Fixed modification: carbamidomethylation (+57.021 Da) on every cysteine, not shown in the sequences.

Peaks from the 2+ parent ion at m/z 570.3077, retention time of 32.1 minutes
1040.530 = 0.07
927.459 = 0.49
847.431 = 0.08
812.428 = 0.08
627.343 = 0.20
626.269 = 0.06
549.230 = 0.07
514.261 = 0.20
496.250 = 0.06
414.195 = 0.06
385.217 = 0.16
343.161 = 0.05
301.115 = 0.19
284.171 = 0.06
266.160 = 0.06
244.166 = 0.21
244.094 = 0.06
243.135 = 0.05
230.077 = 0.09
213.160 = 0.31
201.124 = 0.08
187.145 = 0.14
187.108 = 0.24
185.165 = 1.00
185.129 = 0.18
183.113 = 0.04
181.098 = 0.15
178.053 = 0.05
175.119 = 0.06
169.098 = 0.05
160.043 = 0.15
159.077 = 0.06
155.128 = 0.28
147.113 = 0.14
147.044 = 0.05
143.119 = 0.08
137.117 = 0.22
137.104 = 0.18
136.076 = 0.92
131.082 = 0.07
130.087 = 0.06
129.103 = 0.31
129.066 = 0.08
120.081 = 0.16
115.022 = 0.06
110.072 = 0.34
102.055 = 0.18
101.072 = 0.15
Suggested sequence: VLDNAIETEK[Label:13C(6)15N(2)]
ID confidence: 99%
Mods: a heavy SILAC label on K10
Share of listed intensity explained: 45%
Bond coverage: 8 of 9
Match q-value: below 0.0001
From protein: Spectrin beta chain, non-erythrocytic 1 (SPTBN1, Q01082)
Residues: 293-302
Order not fixed by the main ion series: N4-A5
Explained peaks:
1040.530 = 0.07 y9
927.459 = 0.49 y8
847.431 = 0.08 ?
812.428 = 0.08 y7
627.343 = 0.20 y5
626.269 = 0.06 ?
549.230 = 0.07 ?
514.261 = 0.20 y4
496.250 = 0.06 y4-H2O
414.195 = 0.06 ?
385.217 = 0.16 y3
343.161 = 0.05 internal LDN
301.115 = 0.19 internal DNA
284.171 = 0.06 y2
266.160 = 0.06 y2-H2O
244.166 = 0.21 ?
244.094 = 0.06 ?
243.135 = 0.05 ?
230.077 = 0.09 ?
213.160 = 0.31 b2
201.124 = 0.08 ?
187.145 = 0.14 ?
187.108 = 0.24 ?
185.165 = 1.00 a2
185.129 = 0.18 ?
183.113 = 0.04 ?
181.098 = 0.15 ?
178.053 = 0.05 ?
175.119 = 0.06 ?
169.098 = 0.05 ?
160.043 = 0.15 ?
159.077 = 0.06 ?
155.128 = 0.28 y1
147.113 = 0.14 ?
147.044 = 0.05 ?
143.119 = 0.08 ?
137.117 = 0.22 y1-H2O
137.104 = 0.18 ?
136.076 = 0.92 ?
131.082 = 0.07 ?
130.087 = 0.06 ?
129.103 = 0.31 ?
129.066 = 0.08 ?
120.081 = 0.16 ?
115.022 = 0.06 ?
110.072 = 0.34 ?
102.055 = 0.18 immonium E
101.072 = 0.15 ?

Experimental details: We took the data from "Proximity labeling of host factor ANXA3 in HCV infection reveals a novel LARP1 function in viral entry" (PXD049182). Enzyme: trypsin. Mass spectrometer: Q Exactive. Fragmentation method: HCD.